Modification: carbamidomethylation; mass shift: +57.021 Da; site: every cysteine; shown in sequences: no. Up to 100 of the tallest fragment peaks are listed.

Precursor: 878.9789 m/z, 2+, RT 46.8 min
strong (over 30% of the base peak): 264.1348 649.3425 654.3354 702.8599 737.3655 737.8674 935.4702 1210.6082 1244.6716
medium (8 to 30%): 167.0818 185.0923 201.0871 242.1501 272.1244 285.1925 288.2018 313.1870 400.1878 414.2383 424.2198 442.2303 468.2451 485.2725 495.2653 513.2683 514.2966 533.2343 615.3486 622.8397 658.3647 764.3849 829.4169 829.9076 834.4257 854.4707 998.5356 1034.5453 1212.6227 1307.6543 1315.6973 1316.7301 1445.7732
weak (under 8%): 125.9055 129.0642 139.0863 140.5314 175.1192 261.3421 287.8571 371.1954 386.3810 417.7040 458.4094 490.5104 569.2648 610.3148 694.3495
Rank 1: AGLAEAPLVTGQPGPGHGK
Match probability: 0.99
Alternative assignments: n/a
Modified residues: none
Formula: C77H125N23O24
Precursor error: +9.4 ppm
Explained intensity: 40%
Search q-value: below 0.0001
Source protein: Phosphatidylinositol 4-phosphate 5-kinase type-1 gamma (Pip5k1c, O70161)
Position in protein: 38-56
Species: Mus musculus
Neutral mass: 1755.943 Da
Order taken from the database: A1-G2, G11-Q12, P13-G14, P15-K19
Interpreted peaks: b2 at 129.0642 | b3 at 242.1501 | AEA internal at 272.1244 | a4 at 285.1925 | b4 at 313.1870 | GLAE internal at 371.1954 | a5 at 414.2383 | b5-H2O at 424.2198 | b5 at 442.2303 | y10++ at 468.2451 | a6 at 485.2725 | y5 at 495.2653 | b6 at 513.2683 | b7 at 610.3148 | y13++ at 622.8397 | y7 at 649.3425 | y14++ at 658.3647 | y9 at 834.4257 | y10 at 935.4702 | y11 at 1034.5453 | y13 at 1244.6716 | y14 at 1315.6973

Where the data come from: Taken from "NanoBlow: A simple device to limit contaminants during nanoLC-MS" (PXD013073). This sample is of Mus musculus origin. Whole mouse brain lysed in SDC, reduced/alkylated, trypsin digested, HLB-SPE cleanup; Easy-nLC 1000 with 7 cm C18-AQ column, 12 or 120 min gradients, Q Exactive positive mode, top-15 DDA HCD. Recorded for this sample: material: brain tryptic digest; dose: 100 ng peptide injected. Proteins were proteolysed with trypsin. The peptide ions were fragmented by HCD; the mass spectrometer was Q Exactive.